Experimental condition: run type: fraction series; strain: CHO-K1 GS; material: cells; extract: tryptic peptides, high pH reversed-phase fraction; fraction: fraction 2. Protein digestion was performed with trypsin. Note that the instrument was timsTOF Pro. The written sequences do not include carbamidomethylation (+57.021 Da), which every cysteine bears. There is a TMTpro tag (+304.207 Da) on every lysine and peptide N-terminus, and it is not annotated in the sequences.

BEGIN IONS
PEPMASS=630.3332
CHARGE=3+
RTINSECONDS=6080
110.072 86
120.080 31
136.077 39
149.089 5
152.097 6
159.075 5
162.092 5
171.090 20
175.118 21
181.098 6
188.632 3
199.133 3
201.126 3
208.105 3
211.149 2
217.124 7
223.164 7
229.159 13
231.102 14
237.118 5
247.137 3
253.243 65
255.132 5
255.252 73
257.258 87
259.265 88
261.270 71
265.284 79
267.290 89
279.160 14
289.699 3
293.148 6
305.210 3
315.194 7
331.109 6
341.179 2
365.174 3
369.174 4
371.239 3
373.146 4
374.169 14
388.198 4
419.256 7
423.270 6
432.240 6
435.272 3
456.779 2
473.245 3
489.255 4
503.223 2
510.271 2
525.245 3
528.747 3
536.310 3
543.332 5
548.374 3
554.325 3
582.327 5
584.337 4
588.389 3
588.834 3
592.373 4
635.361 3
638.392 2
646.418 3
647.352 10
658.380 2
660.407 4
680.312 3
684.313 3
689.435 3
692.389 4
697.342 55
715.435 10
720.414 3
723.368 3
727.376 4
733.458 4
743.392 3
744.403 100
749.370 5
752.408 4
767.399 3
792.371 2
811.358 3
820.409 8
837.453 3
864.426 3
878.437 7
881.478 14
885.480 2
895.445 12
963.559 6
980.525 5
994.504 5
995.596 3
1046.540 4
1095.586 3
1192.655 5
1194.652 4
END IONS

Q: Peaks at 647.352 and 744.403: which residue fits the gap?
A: For a gap of 97.051, the match is proline (P), with residue mass 97.053.

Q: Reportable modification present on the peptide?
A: Negative.

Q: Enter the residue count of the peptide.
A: Residue count: 13.

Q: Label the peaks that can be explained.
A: 175.118 -> y1, 371.239 -> y3, 647.352 -> y5, 744.403 -> y6, 881.478 -> y7, 1095.586 -> y9, 1192.655 -> y10, 419.256 -> b1, 582.327 -> b2, 697.342 -> b3, 895.445 -> b5, 727.376 -> y6-NH3, 864.426 -> y7-NH3, 489.255 -> y8-NH3++, 680.312 -> b3-NH3, 878.437 -> b5-NH3, 554.325 -> a2, 374.169 -> int PFE, 110.072 -> H immonium, 120.080 -> F immonium, 136.077 -> Y immonium

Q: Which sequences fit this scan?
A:
#1 NYDPTLHPFEVPR (prob. 0.99)

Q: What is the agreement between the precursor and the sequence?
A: Theory gives m/z 630.3341; the error is then -1.4 ppm.